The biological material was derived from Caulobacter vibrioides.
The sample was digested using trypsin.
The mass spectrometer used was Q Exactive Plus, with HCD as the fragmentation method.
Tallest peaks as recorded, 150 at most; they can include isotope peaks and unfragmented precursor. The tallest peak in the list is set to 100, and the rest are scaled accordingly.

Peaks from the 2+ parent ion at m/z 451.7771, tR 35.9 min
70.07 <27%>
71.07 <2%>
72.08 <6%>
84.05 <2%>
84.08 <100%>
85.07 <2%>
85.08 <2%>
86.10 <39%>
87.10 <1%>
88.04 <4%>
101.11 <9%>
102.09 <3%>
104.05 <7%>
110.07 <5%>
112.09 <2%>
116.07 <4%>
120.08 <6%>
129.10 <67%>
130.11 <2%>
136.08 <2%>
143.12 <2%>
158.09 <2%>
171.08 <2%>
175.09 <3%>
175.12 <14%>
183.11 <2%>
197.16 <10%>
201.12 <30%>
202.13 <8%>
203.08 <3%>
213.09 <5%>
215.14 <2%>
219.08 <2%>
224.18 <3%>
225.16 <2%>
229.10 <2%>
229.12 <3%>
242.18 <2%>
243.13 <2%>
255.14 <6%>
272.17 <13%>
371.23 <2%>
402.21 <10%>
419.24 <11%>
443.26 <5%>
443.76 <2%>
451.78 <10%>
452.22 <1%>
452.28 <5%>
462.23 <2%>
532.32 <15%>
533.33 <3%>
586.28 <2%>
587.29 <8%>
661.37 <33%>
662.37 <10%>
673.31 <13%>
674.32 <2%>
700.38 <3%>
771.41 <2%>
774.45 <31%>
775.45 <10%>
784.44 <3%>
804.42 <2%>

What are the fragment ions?
immonium K-NH3 84.08; immonium L/I 86.10; y5 661.37; y6 774.45; immonium P 70.07; y4 532.32; y1 175.12; y3 419.24; y5 isotope 662.37; precursor^2+ 451.78; y6 isotope 775.45; y3-NH3 402.21; a1 101.11; immonium F 120.08; precursor-NH3^2+ 443.26; precursor^2+ isotope 452.28; y4 isotope 533.33; b2-H2O 224.18; immonium R-NH3 112.09; immonium K-NH3 isotope 85.08; immonium E-H2O 84.05; b2-NH3 225.16; b2 242.18; y1-NH3 158.09; immonium P isotope 71.07; precursor-NH3^2+ isotope 443.76; b3 371.23; immonium L/I isotope 87.10

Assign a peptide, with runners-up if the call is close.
{"KLELPFR": "95%"}

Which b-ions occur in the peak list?
b2 and b3.

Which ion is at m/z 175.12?
m/z 175.12 is due to y1, that is, the last residue (R), charge 1+.

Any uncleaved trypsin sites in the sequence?
1 (after K1).